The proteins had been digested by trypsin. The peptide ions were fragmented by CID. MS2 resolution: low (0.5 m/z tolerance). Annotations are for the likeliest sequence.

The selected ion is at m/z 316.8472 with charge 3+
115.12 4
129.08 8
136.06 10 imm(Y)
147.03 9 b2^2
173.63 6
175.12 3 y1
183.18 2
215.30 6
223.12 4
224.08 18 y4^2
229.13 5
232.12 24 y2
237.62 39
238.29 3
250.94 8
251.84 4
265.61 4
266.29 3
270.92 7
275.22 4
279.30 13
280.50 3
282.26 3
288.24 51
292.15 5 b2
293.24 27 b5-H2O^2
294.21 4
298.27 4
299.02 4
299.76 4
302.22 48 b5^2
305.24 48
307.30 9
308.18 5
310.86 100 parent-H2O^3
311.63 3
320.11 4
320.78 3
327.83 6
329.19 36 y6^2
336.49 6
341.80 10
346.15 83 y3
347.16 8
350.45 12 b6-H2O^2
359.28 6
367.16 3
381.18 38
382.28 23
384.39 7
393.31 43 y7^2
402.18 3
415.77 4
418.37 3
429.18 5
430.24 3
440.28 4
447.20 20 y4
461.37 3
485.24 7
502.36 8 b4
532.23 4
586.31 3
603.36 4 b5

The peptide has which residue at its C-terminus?
Arginine [R].

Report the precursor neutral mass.
947.520 Da, i.e. (m/z − 1.00728) × 3.

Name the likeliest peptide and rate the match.
* YKPITNGR | 99%

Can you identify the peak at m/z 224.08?
m/z 224.08 corresponds to y4^2, i.e. the last 4 residues (TNGR), charge 2+.